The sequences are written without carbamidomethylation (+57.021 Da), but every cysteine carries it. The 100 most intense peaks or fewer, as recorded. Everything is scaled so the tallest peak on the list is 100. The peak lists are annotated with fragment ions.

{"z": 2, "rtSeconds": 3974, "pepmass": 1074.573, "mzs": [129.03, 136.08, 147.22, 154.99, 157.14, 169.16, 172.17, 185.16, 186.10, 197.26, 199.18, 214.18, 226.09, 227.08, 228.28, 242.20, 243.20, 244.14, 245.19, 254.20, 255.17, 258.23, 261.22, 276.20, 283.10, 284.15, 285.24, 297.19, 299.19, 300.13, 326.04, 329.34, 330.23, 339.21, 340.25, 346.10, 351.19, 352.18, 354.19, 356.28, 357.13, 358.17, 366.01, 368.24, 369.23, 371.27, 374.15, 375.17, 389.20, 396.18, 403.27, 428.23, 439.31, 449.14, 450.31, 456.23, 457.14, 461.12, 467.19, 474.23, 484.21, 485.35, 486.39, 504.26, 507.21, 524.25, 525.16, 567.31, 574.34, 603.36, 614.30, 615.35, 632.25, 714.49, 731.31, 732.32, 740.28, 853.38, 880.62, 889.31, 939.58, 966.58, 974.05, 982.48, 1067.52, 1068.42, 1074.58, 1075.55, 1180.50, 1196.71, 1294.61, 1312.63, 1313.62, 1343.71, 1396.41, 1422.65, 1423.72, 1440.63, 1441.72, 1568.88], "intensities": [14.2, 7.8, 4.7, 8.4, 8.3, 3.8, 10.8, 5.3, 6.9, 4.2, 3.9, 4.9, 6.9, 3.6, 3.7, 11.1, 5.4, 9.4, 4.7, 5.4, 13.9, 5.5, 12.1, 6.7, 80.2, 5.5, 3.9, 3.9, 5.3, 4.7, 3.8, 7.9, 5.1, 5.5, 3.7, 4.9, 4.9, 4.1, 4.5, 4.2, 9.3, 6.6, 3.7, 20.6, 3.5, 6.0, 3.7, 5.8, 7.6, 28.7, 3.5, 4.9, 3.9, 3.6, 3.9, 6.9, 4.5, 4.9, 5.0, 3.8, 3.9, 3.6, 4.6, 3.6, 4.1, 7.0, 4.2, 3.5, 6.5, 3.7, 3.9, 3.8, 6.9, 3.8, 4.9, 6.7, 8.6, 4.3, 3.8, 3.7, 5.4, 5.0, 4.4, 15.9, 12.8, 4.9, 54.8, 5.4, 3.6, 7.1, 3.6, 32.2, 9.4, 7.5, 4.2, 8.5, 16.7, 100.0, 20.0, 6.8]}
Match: none found
Neutral mass: 2147.131 Da

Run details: Species of origin: Homo sapiens. Proteins were proteolysed with trypsin. MS/MS on Q Exactive HF, fragmentation by HCD. Fragment m/z values are accurate only to about 0.5.